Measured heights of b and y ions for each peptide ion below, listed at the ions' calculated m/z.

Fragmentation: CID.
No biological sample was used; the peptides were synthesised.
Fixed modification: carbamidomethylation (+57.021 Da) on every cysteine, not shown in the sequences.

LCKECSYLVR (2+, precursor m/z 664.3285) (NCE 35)
• mz: 274.122 int: 20 ann: b2
• mz: 274.187 int: 20 ann: y2
• mz: 319.187 int: 1 ann: y5 2+
• mz: 346.149 int: 2 ann: b5 2+
• mz: 387.271 int: 11 ann: y3
• mz: 399.202 int: 1 ann: y6 2+
• mz: 402.217 int: 14 ann: b3
• mz: 463.724 int: 6 ann: y7 2+
• mz: 471.196 int: 4 ann: b7 2+
• mz: 527.738 int: 88 ann: b8 2+
• mz: 527.771 int: 88 ann: y8 2+
• mz: 531.260 int: 28 ann: b4
• mz: 550.335 int: 14 ann: y4
• mz: 577.273 int: 6 ann: b9 2+
• mz: 607.786 int: 74 ann: y9 2+
• mz: 637.367 int: 28 ann: y5
• mz: 691.290 int: 8 ann: b5
• mz: 797.397 int: 60 ann: y6
• mz: 926.440 int: 100 ann: y7
• mz: 941.386 int: 8 ann: b7
• mz: 1054.470 int: 69 ann: b8
• mz: 1054.535 int: 69 ann: y8
• mz: 1153.538 int: 15 ann: b9
• mz: 1214.566 int: 2 ann: y9

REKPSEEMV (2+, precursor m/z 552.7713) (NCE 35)
• mz: 249.127 int: 5 ann: y2
• mz: 256.153 int: 1 ann: b4 2+
• mz: 286.151 int: 7 ann: b2
• mz: 364.190 int: 5 ann: b6 2+
• mz: 378.169 int: 1 ann: y3
• mz: 414.246 int: 23 ann: b3
• mz: 428.712 int: 18 ann: b7 2+
• mz: 474.721 int: 5 ann: y8 2+
• mz: 494.232 int: 100 ann: b8 2+
• mz: 507.212 int: 3 ann: y4
• mz: 594.244 int: 1 ann: y5
• mz: 598.331 int: 2 ann: b5
• mz: 691.297 int: 11 ann: y6
• mz: 727.373 int: 13 ann: b6
• mz: 819.392 int: 1 ann: y7
• mz: 856.416 int: 14 ann: b7
• mz: 948.434 int: 1 ann: y8
• mz: 987.456 int: 2 ann: b8

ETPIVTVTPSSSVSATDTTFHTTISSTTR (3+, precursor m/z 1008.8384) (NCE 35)
• mz: 328.150 int: 1 ann: b3
• mz: 377.214 int: 1 ann: y3
• mz: 383.209 int: 1 ann: y7 2+
• mz: 441.234 int: 1 ann: b4
• mz: 464.246 int: 1 ann: y4
• mz: 502.262 int: 1 ann: y9 2+
• mz: 540.303 int: 3 ann: b5
• mz: 551.278 int: 1 ann: y5
• mz: 626.320 int: 1 ann: y11 2+
• mz: 641.350 int: 2 ann: b6
• mz: 664.362 int: 1 ann: y6
• mz: 676.844 int: 3 ann: y12 2+
• mz: 734.357 int: 1 ann: y13 2+
• mz: 740.419 int: 4 ann: b7
• mz: 765.410 int: 1 ann: y7
• mz: 784.881 int: 1 ann: y14 2+
• mz: 820.400 int: 1 ann: y15 2+
• mz: 841.467 int: 5 ann: b8
• mz: 863.916 int: 2 ann: y16 2+
• mz: 866.458 int: 1 ann: y8
• mz: 913.450 int: 1 ann: y17 2+
• mz: 938.519 int: 1 ann: b9
• mz: 1025.551 int: 1 ann: b10
• mz: 1092.524 int: 61 ann: y21 2+
• mz: 1112.583 int: 1 ann: b11
• mz: 1130.553 int: 1 ann: b22 2+
• mz: 1143.048 int: 100 ann: y22 2+
• mz: 1150.585 int: 1 ann: y10
• mz: 1192.582 int: 27 ann: y23 2+
• mz: 1199.615 int: 1 ann: b12
• mz: 1237.619 int: 1 ann: b24 2+
• mz: 1243.106 int: 80 ann: y24 2+
• mz: 1251.633 int: 1 ann: y11
• mz: 1292.641 int: 23 ann: y25 2+
• mz: 1298.684 int: 1 ann: b13
• mz: 1324.651 int: 1 ann: b26 2+
• mz: 1349.182 int: 2 ann: y26 2+
• mz: 1352.680 int: 1 ann: y12
• mz: 1385.716 int: 1 ann: b14
• mz: 1397.709 int: 2 ann: y27 2+
• mz: 1425.698 int: 2 ann: b28 2+
• mz: 1557.801 int: 1 ann: b16
• mz: 1568.755 int: 1 ann: y14
• mz: 1672.828 int: 1 ann: b17

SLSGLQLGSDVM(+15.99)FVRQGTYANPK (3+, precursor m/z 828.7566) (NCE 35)
• mz: 244.166 int: 1 ann: y2
• mz: 288.155 int: 1 ann: b3
• mz: 345.177 int: 1 ann: b4
• mz: 347.182 int: 1 ann: y6 2+
• mz: 358.208 int: 2 ann: y3
• mz: 429.246 int: 2 ann: y4
• mz: 439.722 int: 1 ann: y8 2+
• mz: 458.261 int: 4 ann: b5
• mz: 517.773 int: 2 ann: y9 2+
• mz: 567.307 int: 4 ann: y10 2+
• mz: 586.320 int: 4 ann: b6
• mz: 592.309 int: 1 ann: y5
• mz: 640.841 int: 4 ann: y11 2+
• mz: 693.357 int: 4 ann: y6
• mz: 699.404 int: 9 ann: b7
• mz: 714.359 int: 7 ann: y12 2+
• mz: 750.378 int: 3 ann: y7
• mz: 756.425 int: 12 ann: b8
• mz: 763.893 int: 8 ann: y13 2+
• mz: 803.917 int: 7 ann: b15 2+
• mz: 821.406 int: 4 ann: y14 2+
• mz: 843.457 int: 1 ann: b9
• mz: 864.922 int: 15 ann: y15 2+
• mz: 867.946 int: 1 ann: b16 2+
• mz: 878.437 int: 1 ann: y8
• mz: 893.433 int: 100 ann: y16 2+
• mz: 896.457 int: 1 ann: b17 2+
• mz: 949.975 int: 47 ann: y17 2+
• mz: 958.484 int: 2 ann: b10
• mz: 1014.004 int: 47 ann: y18 2+
• mz: 1028.512 int: 4 ann: b19 2+
• mz: 1034.538 int: 2 ann: y9
• mz: 1057.552 int: 1 ann: b11
• mz: 1064.031 int: 1 ann: b20 2+
• mz: 1070.546 int: 8 ann: y19 2+
• mz: 1099.057 int: 16 ann: y20 2+
• mz: 1121.052 int: 1 ann: b21 2+
• mz: 1133.606 int: 2 ann: y10
• mz: 1142.573 int: 37 ann: y21 2+
• mz: 1169.578 int: 1 ann: b22 2+
• mz: 1204.588 int: 1 ann: b12
• mz: 1280.675 int: 1 ann: y11
• mz: 1351.656 int: 1 ann: b13
• mz: 1450.725 int: 1 ann: b14
• mz: 1526.778 int: 1 ann: y13

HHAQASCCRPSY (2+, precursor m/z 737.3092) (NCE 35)
• mz: 275.125 int: 19 ann: b2
• mz: 346.162 int: 1 ann: b3
• mz: 366.166 int: 3 ann: y3
• mz: 474.221 int: 2 ann: b4
• mz: 500.702 int: 1 ann: y8 2+
• mz: 522.267 int: 3 ann: y4
• mz: 545.258 int: 7 ann: b5
• mz: 554.730 int: 8 ann: b9 2+
• mz: 564.732 int: 1 ann: y9 2+
• mz: 600.250 int: 1 ann: y10 2+
• mz: 646.772 int: 4 ann: b11 2+
• mz: 668.780 int: 100 ann: y11 2+
• mz: 682.298 int: 5 ann: y5
• mz: 792.321 int: 1 ann: b7
• mz: 842.328 int: 3 ann: y6
• mz: 929.360 int: 13 ann: y7
• mz: 952.351 int: 3 ann: b8
• mz: 1000.398 int: 13 ann: y8
• mz: 1108.452 int: 4 ann: b9
• mz: 1128.456 int: 19 ann: y9
• mz: 1199.493 int: 59 ann: y10
• mz: 1292.537 int: 1 ann: b11
• mz: 1336.552 int: 1 ann: y11

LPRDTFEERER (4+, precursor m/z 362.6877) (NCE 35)
• mz: 175.119 int: 1 ann: y1
• mz: 184.126 int: 1 ann: b3 2+
• mz: 211.144 int: 1 ann: b2
• mz: 230.635 int: 1 ann: y3 2+
• mz: 240.121 int: 1 ann: y5 3+
• mz: 241.640 int: 2 ann: b4 2+
• mz: 289.144 int: 1 ann: y6 3+
• mz: 292.164 int: 1 ann: b5 2+
• mz: 295.156 int: 7 ann: y4 2+
• mz: 304.162 int: 1 ann: y2
• mz: 322.826 int: 1 ann: y7 3+
• mz: 365.698 int: 1 ann: b6 2+
• mz: 367.245 int: 1 ann: b3
• mz: 382.196 int: 1 ann: b9 3+
• mz: 413.202 int: 3 ann: y9 3+
• mz: 425.211 int: 1 ann: b10 3+
• mz: 430.219 int: 1 ann: b7 2+
• mz: 433.212 int: 2 ann: y6 2+
• mz: 445.553 int: 100 ann: y10 3+
• mz: 460.263 int: 1 ann: y3
• mz: 482.272 int: 1 ann: b4
• mz: 483.736 int: 4 ann: y7 2+
• mz: 572.791 int: 1 ann: b9 2+
• mz: 583.320 int: 1 ann: b5
• mz: 619.300 int: 1 ann: y9 2+
• mz: 730.388 int: 1 ann: b6

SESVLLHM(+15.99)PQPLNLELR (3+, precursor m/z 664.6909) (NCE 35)
• mz: 209.126 int: 1 ann: y3 2+
• mz: 217.082 int: 5 ann: b2
• mz: 288.203 int: 3 ann: y2
• mz: 304.114 int: 3 ann: b3
• mz: 322.690 int: 1 ann: y5 2+
• mz: 379.232 int: 1 ann: y6 2+
• mz: 383.708 int: 1 ann: b7 2+
• mz: 403.182 int: 3 ann: b4
• mz: 417.246 int: 2 ann: y3
• mz: 427.758 int: 20 ann: y7 2+
• mz: 457.226 int: 2 ann: b8 2+
• mz: 505.752 int: 2 ann: b9 2+
• mz: 516.266 int: 7 ann: b5
• mz: 530.330 int: 4 ann: y4
• mz: 540.314 int: 5 ann: y9 2+
• mz: 569.782 int: 81 ann: b10 2+
• mz: 613.832 int: 4 ann: y10 2+
• mz: 618.308 int: 2 ann: b11 2+
• mz: 629.350 int: 5 ann: b6
• mz: 644.373 int: 13 ann: y5
• mz: 674.850 int: 1 ann: b12 2+
• mz: 682.361 int: 24 ann: y11 2+
• mz: 731.872 int: 4 ann: b13 2+
• mz: 738.903 int: 35 ann: y12 2+
• mz: 757.457 int: 2 ann: y6
• mz: 766.409 int: 3 ann: b7
• mz: 788.414 int: 3 ann: b14 2+
• mz: 795.445 int: 54 ann: y13 2+
• mz: 844.979 int: 15 ann: y14 2+
• mz: 852.935 int: 3 ann: b15 2+
• mz: 854.509 int: 100 ann: y7
• mz: 888.495 int: 78 ann: y15 2+
• mz: 913.445 int: 5 ann: b8
• mz: 982.568 int: 1 ann: y8
• mz: 1010.498 int: 1 ann: b9
• mz: 1079.621 int: 3 ann: y9
• mz: 1138.556 int: 7 ann: b10
• mz: 1348.693 int: 1 ann: b12

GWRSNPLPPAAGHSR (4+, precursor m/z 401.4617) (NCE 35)
• mz: 133.741 int: 1 ann: y3 3+
• mz: 175.119 int: 3 ann: y1
• mz: 176.428 int: 1 ann: y5 3+
• mz: 200.107 int: 1 ann: y6 3+
• mz: 200.109 int: 1 ann: y3 2+
• mz: 228.619 int: 2 ann: y4 2+
• mz: 232.458 int: 1 ann: y7 3+
• mz: 244.108 int: 2 ann: b2
• mz: 244.124 int: 2 ann: b4 2+
• mz: 262.151 int: 2 ann: y2
• mz: 264.138 int: 1 ann: y5 2+
• mz: 264.809 int: 8 ann: y8 3+
• mz: 299.656 int: 7 ann: y6 2+
• mz: 301.146 int: 3 ann: b5 2+
• mz: 302.503 int: 1 ann: y9 3+
• mz: 334.854 int: 13 ann: y10 3+
• mz: 348.183 int: 100 ann: y7 2+
• mz: 349.672 int: 39 ann: b6 2+
• mz: 372.868 int: 4 ann: y11 3+
• mz: 396.709 int: 63 ann: y8 2+
• mz: 399.210 int: 1 ann: y3
• mz: 400.209 int: 1 ann: b3
• mz: 406.214 int: 8 ann: b7 2+
• mz: 453.913 int: 4 ann: y13 3+
• mz: 454.741 int: 2 ann: b8 2+
• mz: 456.231 int: 5 ann: y4
• mz: 476.909 int: 7 ann: b14 3+
• mz: 487.241 int: 2 ann: b4
• mz: 501.778 int: 4 ann: y10 2+
• mz: 503.267 int: 2 ann: b9 2+
• mz: 515.939 int: 2 ann: y14 3+
• mz: 527.268 int: 7 ann: y5
• mz: 574.304 int: 1 ann: b11 2+
• mz: 598.306 int: 11 ann: y6
• mz: 601.284 int: 14 ann: b5
• mz: 602.315 int: 5 ann: y12 2+
• mz: 671.344 int: 1 ann: b13 2+
• mz: 680.366 int: 1 ann: y13 2+
• mz: 695.358 int: 16 ann: y7
• mz: 698.337 int: 1 ann: b6
• mz: 811.421 int: 1 ann: b7

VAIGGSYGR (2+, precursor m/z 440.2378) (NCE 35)
• mz: 171.113 int: 26 ann: b2
• mz: 175.119 int: 1 ann: y1
• mz: 232.140 int: 2 ann: y2
• mz: 241.622 int: 1 ann: y4 2+
• mz: 270.132 int: 2 ann: y5 2+
• mz: 284.197 int: 17 ann: b3
• mz: 341.218 int: 13 ann: b4
• mz: 355.185 int: 100 ann: y7 2+
• mz: 390.704 int: 4 ann: y8 2+
• mz: 395.204 int: 5 ann: y3
• mz: 398.240 int: 3 ann: b5
• mz: 482.236 int: 6 ann: y4
• mz: 485.272 int: 2 ann: b6
• mz: 539.257 int: 27 ann: y5
• mz: 596.279 int: 82 ann: y6
• mz: 648.335 int: 1 ann: b7
• mz: 705.357 int: 1 ann: b8
• mz: 709.363 int: 67 ann: y7
• mz: 780.400 int: 6 ann: y8

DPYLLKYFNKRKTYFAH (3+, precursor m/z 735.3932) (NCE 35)
• mz: 213.087 int: 1 ann: b2
• mz: 227.114 int: 2 ann: y2
• mz: 269.126 int: 1 ann: y4 2+
• mz: 319.650 int: 1 ann: y5 2+
• mz: 374.182 int: 11 ann: y3
• mz: 376.150 int: 14 ann: b3
• mz: 383.698 int: 1 ann: y6 2+
• mz: 447.242 int: 1 ann: b7 2+
• mz: 461.748 int: 4 ann: y7 2+
• mz: 489.234 int: 12 ann: b4
• mz: 525.796 int: 3 ann: y8 2+
• mz: 537.246 int: 3 ann: y4
• mz: 582.817 int: 4 ann: y9 2+
• mz: 602.318 int: 13 ann: b5
• mz: 638.293 int: 5 ann: y5
• mz: 641.845 int: 4 ann: b10 2+
• mz: 656.352 int: 13 ann: y10 2+
• mz: 719.896 int: 14 ann: b11 2+
• mz: 737.883 int: 9 ann: y11 2+
• mz: 766.388 int: 4 ann: y6
• mz: 783.943 int: 2 ann: b12 2+
• mz: 801.931 int: 58 ann: y12 2+
• mz: 834.467 int: 4 ann: b13 2+
• mz: 858.473 int: 84 ann: y13 2+
• mz: 893.477 int: 4 ann: b7
• mz: 915.015 int: 62 ann: y14 2+
• mz: 915.999 int: 30 ann: b14 2+
• mz: 922.489 int: 3 ann: y7
• mz: 989.533 int: 14 ann: b15 2+
• mz: 996.546 int: 23 ann: y15 2+
• mz: 1025.052 int: 100 ann: b16 2+
• mz: 1040.545 int: 2 ann: b8
• mz: 1045.073 int: 1 ann: y16 2+
• mz: 1050.584 int: 1 ann: y8
• mz: 1154.588 int: 1 ann: b9
• mz: 1164.627 int: 1 ann: y9
• mz: 1282.683 int: 1 ann: b10
• mz: 1311.696 int: 1 ann: y10
• mz: 1438.784 int: 1 ann: b11
• mz: 1474.759 int: 1 ann: y11
• mz: 1602.854 int: 1 ann: y12
• mz: 1667.927 int: 1 ann: b13

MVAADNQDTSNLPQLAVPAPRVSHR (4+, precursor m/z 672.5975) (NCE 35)
• mz: 200.109 int: 1 ann: y3 2+
• mz: 231.116 int: 2 ann: b2
• mz: 251.149 int: 1 ann: y6 3+
• mz: 302.153 int: 1 ann: b3
• mz: 307.179 int: 1 ann: y8 3+
• mz: 312.178 int: 1 ann: y2
• mz: 327.693 int: 1 ann: y5 2+
• mz: 340.202 int: 1 ann: y9 3+
• mz: 373.190 int: 3 ann: b4
• mz: 376.220 int: 1 ann: y6 2+
• mz: 399.210 int: 1 ann: y3
• mz: 401.575 int: 1 ann: y11 3+
• mz: 444.262 int: 2 ann: y12 3+
• mz: 460.265 int: 9 ann: y8 2+
• mz: 476.613 int: 66 ann: y13 3+
• mz: 488.217 int: 3 ann: b5
• mz: 498.278 int: 3 ann: y4
• mz: 509.799 int: 8 ann: y9 2+
• mz: 514.307 int: 6 ann: y14 3+
• mz: 545.317 int: 23 ann: y10 2+
• mz: 552.322 int: 3 ann: y15 3+
• mz: 581.332 int: 6 ann: y16 3+
• mz: 601.859 int: 12 ann: y11 2+
• mz: 602.260 int: 12 ann: b6
• mz: 615.015 int: 6 ann: y17 3+
• mz: 653.357 int: 5 ann: y18 3+
• mz: 654.379 int: 37 ann: y5
• mz: 665.889 int: 8 ann: y12 2+
• mz: 696.043 int: 1 ann: y19 3+
• mz: 714.415 int: 100 ann: y13 2+
• mz: 730.319 int: 3 ann: b7
• mz: 734.058 int: 2 ann: y20 3+
• mz: 751.432 int: 2 ann: y6
• mz: 770.957 int: 2 ann: y14 2+
• mz: 772.400 int: 5 ann: y21 3+
• mz: 796.079 int: 2 ann: y22 3+
• mz: 819.758 int: 4 ann: y23 3+
• mz: 822.469 int: 4 ann: y7
• mz: 827.979 int: 4 ann: y15 2+
• mz: 838.424 int: 1 ann: b24 3+
• mz: 845.346 int: 2 ann: b8
• mz: 852.781 int: 2 ann: y24 3+
• mz: 919.522 int: 1 ann: y8
• mz: 922.018 int: 1 ann: y17 2+
• mz: 946.393 int: 3 ann: b9
• mz: 979.532 int: 2 ann: y18 2+
• mz: 1018.590 int: 1 ann: y9
• mz: 1033.426 int: 1 ann: b10
• mz: 1043.561 int: 1 ann: y19 2+
• mz: 1089.628 int: 1 ann: y10
• mz: 1095.552 int: 1 ann: b21 2+
• mz: 1100.583 int: 1 ann: y20 2+
• mz: 1147.468 int: 7 ann: b11
• mz: 1158.096 int: 1 ann: y21 2+
• mz: 1188.602 int: 1 ann: b23 2+
• mz: 1229.133 int: 1 ann: y23 2+
• mz: 1260.552 int: 10 ann: b12

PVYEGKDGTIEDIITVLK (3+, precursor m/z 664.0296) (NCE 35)
• mz: 197.128 int: 3 ann: b2
• mz: 260.197 int: 1 ann: y2
• mz: 287.202 int: 1 ann: y5 2+
• mz: 337.679 int: 1 ann: b6 2+
• mz: 359.265 int: 1 ann: y3
• mz: 360.192 int: 3 ann: b3
• mz: 395.193 int: 1 ann: b7 2+
• mz: 401.258 int: 1 ann: y7 2+
• mz: 460.313 int: 5 ann: y4
• mz: 465.779 int: 2 ann: y8 2+
• mz: 474.227 int: 1 ann: b9 2+
• mz: 489.234 int: 3 ann: b4
• mz: 522.321 int: 5 ann: y9 2+
• mz: 530.769 int: 2 ann: b10 2+
• mz: 546.256 int: 1 ann: b5
• mz: 573.397 int: 8 ann: y5
• mz: 595.290 int: 4 ann: b11 2+
• mz: 601.356 int: 1 ann: y11 2+
• mz: 652.804 int: 6 ann: b12 2+
• mz: 658.869 int: 1 ann: y12 2+
• mz: 674.351 int: 1 ann: b6
• mz: 686.481 int: 4 ann: y6
• mz: 709.346 int: 4 ann: b13 2+
• mz: 722.917 int: 1 ann: y13 2+
• mz: 751.427 int: 17 ann: y14 2+
• mz: 765.888 int: 2 ann: b14 2+
• mz: 789.378 int: 1 ann: b7
• mz: 801.508 int: 8 ann: y7
• mz: 815.949 int: 11 ann: y15 2+
• mz: 816.412 int: 10 ann: b15 2+
• mz: 846.399 int: 2 ann: b8
• mz: 897.480 int: 100 ann: y16 2+
• mz: 922.488 int: 1 ann: b17 2+
• mz: 930.551 int: 11 ann: y8
• mz: 947.014 int: 12 ann: y17 2+
• mz: 947.447 int: 12 ann: b9
• mz: 1043.635 int: 2 ann: y9
• mz: 1060.531 int: 1 ann: b10
• mz: 1144.682 int: 1 ann: y10
• mz: 1189.573 int: 1 ann: b11
• mz: 1201.704 int: 1 ann: y11
• mz: 1304.600 int: 1 ann: b12
• mz: 1316.731 int: 1 ann: y12
• mz: 1417.685 int: 1 ann: b13
• mz: 1444.826 int: 1 ann: y13
• mz: 1501.847 int: 1 ann: y14
• mz: 1630.890 int: 1 ann: y15
• mz: 1631.816 int: 1 ann: b15

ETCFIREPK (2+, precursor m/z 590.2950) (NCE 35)
• mz: 231.098 int: 2 ann: b2
• mz: 244.166 int: 52 ann: y2
• mz: 265.158 int: 1 ann: y4 2+
• mz: 373.208 int: 16 ann: y3
• mz: 391.128 int: 7 ann: b3
• mz: 395.235 int: 2 ann: y6 2+
• mz: 404.195 int: 5 ann: b6 2+
• mz: 468.716 int: 1 ann: b7 2+
• mz: 475.250 int: 31 ann: y7 2+
• mz: 517.242 int: 5 ann: b8 2+
• mz: 525.774 int: 71 ann: y8 2+
• mz: 529.309 int: 30 ann: y4
• mz: 538.197 int: 6 ann: b4
• mz: 642.393 int: 22 ann: y5
• mz: 651.281 int: 3 ann: b5
• mz: 789.462 int: 25 ann: y6
• mz: 807.382 int: 14 ann: b6
• mz: 936.424 int: 100 ann: b7
• mz: 949.492 int: 16 ann: y7
• mz: 1033.477 int: 9 ann: b8
• mz: 1050.540 int: 1 ann: y8

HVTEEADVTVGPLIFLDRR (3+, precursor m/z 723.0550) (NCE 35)
• mz: 223.627 int: 1 ann: y3 2+
• mz: 234.116 int: 1 ann: b4 2+
• mz: 237.135 int: 39 ann: b2
• mz: 280.169 int: 1 ann: y4 2+
• mz: 331.220 int: 19 ann: y2
• mz: 334.156 int: 1 ann: b6 2+
• mz: 338.182 int: 3 ann: b3
• mz: 353.703 int: 1 ann: y5 2+
• mz: 410.245 int: 2 ann: y6 2+
• mz: 441.204 int: 2 ann: b8 2+
• mz: 446.247 int: 3 ann: y3
• mz: 466.787 int: 2 ann: y7 2+
• mz: 467.225 int: 4 ann: b4
• mz: 491.727 int: 3 ann: b9 2+
• mz: 515.314 int: 4 ann: y8 2+
• mz: 543.825 int: 9 ann: y9 2+
• mz: 593.359 int: 10 ann: y10 2+
• mz: 596.267 int: 12 ann: b5
• mz: 618.299 int: 7 ann: b12 2+
• mz: 643.883 int: 11 ann: y11 2+
• mz: 667.305 int: 18 ann: b6
• mz: 674.841 int: 9 ann: b13 2+
• mz: 693.417 int: 100 ann: y12 2+
• mz: 706.399 int: 19 ann: y5
• mz: 731.383 int: 5 ann: b14 2+
• mz: 750.930 int: 13 ann: y13 2+
• mz: 782.332 int: 18 ann: b7
• mz: 786.449 int: 37 ann: y14 2+
• mz: 819.484 int: 5 ann: y6
• mz: 861.459 int: 9 ann: b16 2+
• mz: 881.400 int: 9 ann: b8
• mz: 915.491 int: 22 ann: y16 2+
• mz: 918.973 int: 4 ann: b17 2+
• mz: 932.568 int: 4 ann: y7
• mz: 982.448 int: 4 ann: b9
• mz: 997.023 int: 8 ann: b18 2+
• mz: 1081.516 int: 5 ann: b10
• mz: 1086.642 int: 12 ann: y9
• mz: 1138.537 int: 3 ann: b11
• mz: 1185.710 int: 1 ann: y10
• mz: 1461.758 int: 1 ann: b14
• mz: 1836.938 int: 6 ann: b17